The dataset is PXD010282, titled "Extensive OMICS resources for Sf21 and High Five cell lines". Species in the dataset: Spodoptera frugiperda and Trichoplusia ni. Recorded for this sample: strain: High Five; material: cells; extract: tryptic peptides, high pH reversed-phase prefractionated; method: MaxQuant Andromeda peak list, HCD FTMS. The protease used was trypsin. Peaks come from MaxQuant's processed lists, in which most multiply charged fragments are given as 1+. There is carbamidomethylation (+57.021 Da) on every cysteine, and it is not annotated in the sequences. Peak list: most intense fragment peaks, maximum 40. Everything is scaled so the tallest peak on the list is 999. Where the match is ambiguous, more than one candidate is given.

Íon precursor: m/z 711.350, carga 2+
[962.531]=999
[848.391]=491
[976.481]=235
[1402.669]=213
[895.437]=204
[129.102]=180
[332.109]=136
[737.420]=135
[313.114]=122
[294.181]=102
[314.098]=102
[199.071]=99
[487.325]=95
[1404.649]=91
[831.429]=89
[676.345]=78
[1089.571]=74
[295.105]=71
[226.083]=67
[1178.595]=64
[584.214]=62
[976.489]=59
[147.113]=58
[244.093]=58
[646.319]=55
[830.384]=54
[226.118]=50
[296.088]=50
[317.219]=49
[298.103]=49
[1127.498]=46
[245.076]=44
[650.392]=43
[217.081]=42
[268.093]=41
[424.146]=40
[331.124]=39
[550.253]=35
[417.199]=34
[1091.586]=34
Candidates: {"ENSEPQSYGIGLK": "99%"}
PTMs: none
Chemical formula: C61H96N16O23
Share of listed intensity explained: 50%
Bonds covered: 8 of 12
Precursor neutral mass: 1420.685 Da
Residues the ladder does not order: E1-N2, P5-Q6, G9-I10, G11-L12
Labelled peaks:
[962.531]=999 = y9
[848.391]=491 = none
[976.481]=235 = none
[1402.669]=213 = none
[895.437]=204 = none
[129.102]=180 = y1-H2O
[332.109]=136 = none
[737.420]=135 = y7
[313.114]=122 = b3-H2O
[294.181]=102 = none
[314.098]=102 = b3-NH3
[199.071]=99 = internal SE-H2O
[487.325]=95 = y5
[1404.649]=91 = none
[831.429]=89 = none
[676.345]=78 = none
[1089.571]=74 = none
[295.105]=71 = none
[226.083]=67 = b2-H2O
[1178.595]=64 = y11
[584.214]=62 = none
[976.489]=59 = none
[147.113]=58 = y1
[244.093]=58 = b2
[646.319]=55 = internal PQSYGI
[830.384]=54 = none
[226.118]=50 = internal PQ
[296.088]=50 = none
[317.219]=49 = y3
[298.103]=49 = none
[1127.498]=46 = none
[245.076]=44 = none
[650.392]=43 = y6
[217.081]=42 = internal SE
[268.093]=41 = none
[424.146]=40 = none
[331.124]=39 = b3
[550.253]=35 = none
[417.199]=34 = none
[1091.586]=34 = y10